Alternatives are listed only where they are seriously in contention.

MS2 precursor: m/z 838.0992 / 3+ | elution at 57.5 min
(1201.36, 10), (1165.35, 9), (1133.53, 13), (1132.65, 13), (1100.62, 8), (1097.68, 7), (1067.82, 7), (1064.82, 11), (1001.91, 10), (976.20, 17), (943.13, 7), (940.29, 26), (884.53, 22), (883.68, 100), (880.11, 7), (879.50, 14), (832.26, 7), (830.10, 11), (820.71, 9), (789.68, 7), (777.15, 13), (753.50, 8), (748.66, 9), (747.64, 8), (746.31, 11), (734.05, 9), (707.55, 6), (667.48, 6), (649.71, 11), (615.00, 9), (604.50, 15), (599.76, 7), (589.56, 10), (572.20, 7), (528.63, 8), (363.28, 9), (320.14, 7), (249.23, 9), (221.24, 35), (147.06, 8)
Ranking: {"LAEGEQKPLTFAYETETKITDK": "good"}
Modified residues: none
Chemical formula: C112H178N26O39
Precursor error: +0.5 ppm
Bond coverage: 9 of 21
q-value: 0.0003
Taxon: Methylorubrum extorquens
Identified fragments: y1 +K (147.06); y3 +TD (363.28); y5 +KI (604.50); y9 (1064.82); y11 2+ +AY (649.71); y16 2+ (943.13); y19 3+ +GEQ (734.05); y20 3+ +E (777.15); b10 (1067.82); prec-H2O 3+ (832.26)

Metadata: Taxon: Methylorubrum extorquens PA1. The study examines how rare-earth elements such as La3+ regulate methanol dehydrogenases and other proteins in the phyllosphere bacterium Methylobacterium extorquens PA1. Proteomes of bacteria recovered from Arabidopsis thaliana leaves (in planta) were compared with those of bacteria grown on plates, and La3+-regulated proteins were identified in defined media. Experimental condition: strain: PA1; material: bacterial cells. Protein digestion was performed with trypsin. Note that the data were acquired on Orbitrap Fusion with HCD fragmentation. Low-resolution MS/MS; allow 0.5 m/z on fragment masses.